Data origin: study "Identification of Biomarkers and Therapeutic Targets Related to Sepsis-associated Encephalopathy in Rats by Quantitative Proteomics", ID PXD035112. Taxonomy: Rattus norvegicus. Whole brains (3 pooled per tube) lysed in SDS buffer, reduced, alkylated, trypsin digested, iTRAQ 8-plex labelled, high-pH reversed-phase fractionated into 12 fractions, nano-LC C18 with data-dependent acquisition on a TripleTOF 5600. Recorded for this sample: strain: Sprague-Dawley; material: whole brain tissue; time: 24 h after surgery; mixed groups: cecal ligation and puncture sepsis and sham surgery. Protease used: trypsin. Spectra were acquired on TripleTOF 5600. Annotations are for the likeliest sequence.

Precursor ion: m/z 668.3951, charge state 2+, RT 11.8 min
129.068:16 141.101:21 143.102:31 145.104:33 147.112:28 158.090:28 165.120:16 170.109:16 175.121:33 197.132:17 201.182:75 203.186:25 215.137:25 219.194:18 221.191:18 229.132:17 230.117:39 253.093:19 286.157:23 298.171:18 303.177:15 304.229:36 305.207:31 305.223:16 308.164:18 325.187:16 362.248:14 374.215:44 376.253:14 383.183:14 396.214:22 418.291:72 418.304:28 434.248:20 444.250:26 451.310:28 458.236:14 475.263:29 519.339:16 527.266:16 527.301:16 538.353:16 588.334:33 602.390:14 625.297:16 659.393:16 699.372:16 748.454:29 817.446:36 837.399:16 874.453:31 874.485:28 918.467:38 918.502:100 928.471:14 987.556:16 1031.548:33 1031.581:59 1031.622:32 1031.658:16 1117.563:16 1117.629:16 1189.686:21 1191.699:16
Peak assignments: y1 at 175.121, y3 at 303.177, y4 at 374.215, y5 at 475.263, y8 at 817.446, y9 at 918.502, b1 at 418.291, b2 at 519.339, b4 at 748.454, y1-NH3 at 158.090, y2-NH3 at 229.132, y5-NH3 at 458.236, y7-NH3 at 699.372, b3-H2O at 602.390, p-H2O 2+ at 659.393
Sequence: [iTRAQ8plex]-ITTQITAGAR, probability 99%
Mods: an iTRAQ 8-plex tag on the N-terminus
Calculated mass: 1334.7825 Da
Error: -5.1 ppm
Intensity explained: 29%
Bond coverage: 7 of 9
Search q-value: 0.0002